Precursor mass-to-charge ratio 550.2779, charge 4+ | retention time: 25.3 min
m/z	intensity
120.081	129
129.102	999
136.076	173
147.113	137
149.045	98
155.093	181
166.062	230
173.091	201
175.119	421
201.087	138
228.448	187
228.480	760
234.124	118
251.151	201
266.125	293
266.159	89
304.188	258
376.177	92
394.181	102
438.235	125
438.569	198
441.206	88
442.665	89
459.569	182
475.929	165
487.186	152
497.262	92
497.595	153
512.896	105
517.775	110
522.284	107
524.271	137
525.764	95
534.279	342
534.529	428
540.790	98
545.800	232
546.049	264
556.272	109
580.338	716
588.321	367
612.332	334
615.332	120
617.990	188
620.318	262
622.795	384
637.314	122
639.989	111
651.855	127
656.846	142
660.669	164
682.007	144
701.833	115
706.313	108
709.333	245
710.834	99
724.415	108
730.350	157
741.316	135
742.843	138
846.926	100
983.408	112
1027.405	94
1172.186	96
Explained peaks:
- 534.529: parent-CH4SO^4+ isotope
- 175.119: y1
- 588.321: y9-CH4SO^2+
- 534.279: parent-CH4SO^4+
- 266.125: b2
- 620.318: y9^2+
- 304.188: y4^2+
- 709.333: b6
- 459.569: y10^3+
- 136.076: immonium Y
- 497.595: y11^3+ isotope
- 524.271: y8-CH4SO^2+
- 556.272: y8^2+
- 394.181: b3
- 497.262: y11^3+
- 376.177: b3-H2O
Shortlist:
  HQQLSDLHKQNM(+15.99)DIYRR	very strong, 99%
Modified residues: oxidation on M12
Chemical formula: C92H148N32O29S
Calculated mass: 2197.0811 Da
Matched intensity: 29%
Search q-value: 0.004
Source protein: RNA-binding protein 5 (RBM5, P52756)
Residues: 665-681
Organism: Homo sapiens

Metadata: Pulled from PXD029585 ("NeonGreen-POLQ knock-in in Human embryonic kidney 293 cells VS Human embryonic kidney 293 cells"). Sampled organism(s): Homo sapiens. Sample details: strain: HEK-293T; material: nuclear extract; extract: mNeonGreen-Trap immunoprecipitation. The protease here was trypsin. The measurements used Orbitrap Exploris 480 as the mass spectrometer and HCD for fragmentation.